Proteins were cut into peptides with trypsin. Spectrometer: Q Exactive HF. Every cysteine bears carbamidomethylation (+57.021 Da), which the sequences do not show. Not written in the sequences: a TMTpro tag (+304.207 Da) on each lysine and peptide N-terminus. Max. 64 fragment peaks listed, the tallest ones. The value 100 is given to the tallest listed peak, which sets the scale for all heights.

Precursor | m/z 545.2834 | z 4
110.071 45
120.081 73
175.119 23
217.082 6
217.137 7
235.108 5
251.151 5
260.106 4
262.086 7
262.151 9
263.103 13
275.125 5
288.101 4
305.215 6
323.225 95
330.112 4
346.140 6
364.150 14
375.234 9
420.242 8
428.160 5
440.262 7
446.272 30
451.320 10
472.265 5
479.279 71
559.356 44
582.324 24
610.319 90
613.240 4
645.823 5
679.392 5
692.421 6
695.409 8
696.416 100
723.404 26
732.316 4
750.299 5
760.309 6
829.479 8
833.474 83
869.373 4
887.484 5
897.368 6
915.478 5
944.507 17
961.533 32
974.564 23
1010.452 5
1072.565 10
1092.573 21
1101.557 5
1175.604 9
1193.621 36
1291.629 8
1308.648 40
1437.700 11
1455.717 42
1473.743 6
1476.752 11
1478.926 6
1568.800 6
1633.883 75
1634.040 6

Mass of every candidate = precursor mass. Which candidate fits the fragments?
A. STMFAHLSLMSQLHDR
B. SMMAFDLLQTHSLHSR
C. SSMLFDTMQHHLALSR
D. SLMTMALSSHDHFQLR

Answer C: SSMLFDTMQHHLALSR. Matched ions (b and y): 2 for A, 2 for B, 16 for C and 1 for D.

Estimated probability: 0.99
Fragment assignments: y1+ = 175.119; y2+ = 262.151; y3+ = 375.234; y4+ = 446.272; y5+ = 559.356; y6+ = 696.416; y7+ = 833.474; y8+ = 961.533; y9+ = 1092.573; y10+ = 1193.621; y11+ = 1308.648; y12+ = 1455.717; y13+ = 1568.800; b2+ = 479.279; b3+ = 610.319; b4+ = 723.404; y6-NH3+ = 679.392; y8-NH3+ = 944.507; y8-H2O++ = 472.265; y10-H2O+ = 1175.604; y11-NH3+ = 1291.629; y11-H2O++ = 645.823; y12-H2O+ = 1437.700; a3+ = 582.324; a4+ = 695.409; internal DT = 217.082; internal FD-CO = 235.108; internal HL = 251.151; internal MQ = 260.106; internal FD = 263.103; internal HH = 275.125; internal FDT-H2O = 346.140; internal FDT = 364.150; immonium H = 110.071; immonium F = 120.081; tag ion = 305.215